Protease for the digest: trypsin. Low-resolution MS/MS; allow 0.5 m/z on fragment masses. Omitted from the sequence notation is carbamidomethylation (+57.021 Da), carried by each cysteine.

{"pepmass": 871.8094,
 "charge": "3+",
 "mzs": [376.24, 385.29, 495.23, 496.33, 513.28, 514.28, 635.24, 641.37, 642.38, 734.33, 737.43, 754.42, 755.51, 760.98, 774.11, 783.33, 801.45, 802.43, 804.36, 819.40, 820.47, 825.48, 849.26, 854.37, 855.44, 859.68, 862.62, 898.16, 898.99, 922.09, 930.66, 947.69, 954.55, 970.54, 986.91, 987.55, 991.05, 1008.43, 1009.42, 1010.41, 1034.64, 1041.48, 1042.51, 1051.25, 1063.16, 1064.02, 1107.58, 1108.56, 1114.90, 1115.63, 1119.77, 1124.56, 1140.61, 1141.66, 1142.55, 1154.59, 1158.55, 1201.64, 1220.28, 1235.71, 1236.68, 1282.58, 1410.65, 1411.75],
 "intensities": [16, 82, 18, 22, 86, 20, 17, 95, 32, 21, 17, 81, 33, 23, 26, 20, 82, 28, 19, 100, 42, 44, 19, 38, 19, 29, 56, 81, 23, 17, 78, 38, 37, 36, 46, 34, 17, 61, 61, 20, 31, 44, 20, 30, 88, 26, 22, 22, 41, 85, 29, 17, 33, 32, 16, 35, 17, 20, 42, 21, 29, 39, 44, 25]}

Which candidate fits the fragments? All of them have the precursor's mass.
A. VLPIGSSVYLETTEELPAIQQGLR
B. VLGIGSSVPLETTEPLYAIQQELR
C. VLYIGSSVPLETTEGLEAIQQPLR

VLYIGSSVPLETTEGLEAIQQPLR, option C.

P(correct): 0.99
Ion assignments:
* 376.24 = b3
* 385.29 = y3
* 495.23 = y4-H2O
* 496.33 = y4-NH3
* 513.28 = y4
* 514.28 = y4+i
* 641.37 = y5
* 642.38 = y5+i
* 737.43 = y6-NH3
* 754.42 = y6
* 755.51 = y6+i
* 774.11 = b15^2
* 801.45 = b8-H2O
* 802.43 = b8-H2O+i
* 819.40 = b8
* 820.47 = b8+i
* 825.48 = y7
* 849.26 = y15^2
* 898.16 = y16^2
* 930.66 = b18^2
* 947.69 = y17^2
* 954.55 = y8
* 986.91 = b19^2
* 991.05 = y18^2
* 1034.64 = y19^2
* 1051.25 = b20^2
* 1063.16 = y20^2
* 1107.58 = y10-NH3
* 1114.90 = b21^2
* 1119.77 = y21^2
* 1124.56 = y10
* 1140.61 = b11-H2O
* 1154.59 = b22-H2O^2
* 1158.55 = b11
* 1220.28 = b23^2
* 1235.71 = y11-H2O
* 1236.68 = y11-NH3